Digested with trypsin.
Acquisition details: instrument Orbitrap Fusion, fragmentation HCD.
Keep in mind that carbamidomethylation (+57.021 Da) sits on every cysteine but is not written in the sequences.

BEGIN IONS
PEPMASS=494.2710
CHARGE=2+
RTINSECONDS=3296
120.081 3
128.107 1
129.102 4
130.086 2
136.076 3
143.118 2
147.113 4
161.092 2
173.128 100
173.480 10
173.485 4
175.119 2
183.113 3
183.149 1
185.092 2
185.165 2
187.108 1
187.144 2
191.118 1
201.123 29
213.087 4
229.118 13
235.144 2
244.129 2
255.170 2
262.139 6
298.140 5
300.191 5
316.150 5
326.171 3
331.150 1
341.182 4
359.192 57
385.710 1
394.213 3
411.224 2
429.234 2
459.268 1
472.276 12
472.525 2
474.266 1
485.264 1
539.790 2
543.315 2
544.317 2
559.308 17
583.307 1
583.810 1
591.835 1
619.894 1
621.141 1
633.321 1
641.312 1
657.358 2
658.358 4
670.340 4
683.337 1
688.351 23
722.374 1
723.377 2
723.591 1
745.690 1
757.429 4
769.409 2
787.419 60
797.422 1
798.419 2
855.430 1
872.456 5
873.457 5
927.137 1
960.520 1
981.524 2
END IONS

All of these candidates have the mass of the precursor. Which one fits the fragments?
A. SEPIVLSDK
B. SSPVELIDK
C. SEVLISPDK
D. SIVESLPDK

D, i.e. SIVESLPDK.

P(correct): 99%
Peak identities:
mz,ion
129.102,y_1-H2O
130.086,y_1-NH3
147.113,y_1
173.128,a_2
183.113,b_2-H2O
185.092,int PD-CO
201.123,b_2
213.087,int PD
229.118,int VE
244.129,y_2-H2O
262.139,y_2
298.140,int VES-H2O
300.191,b_3
316.150,int VES
326.171,int LPD
341.182,y_3-H2O
359.192,y_3
394.213,y_7 2+
411.224,b_4-H2O
429.234,b_4
472.276,y_4
485.264,parent-H2O 2+
559.308,y_5
670.340,y_6-H2O
688.351,y_6
769.409,y_7-H2O
787.419,y_7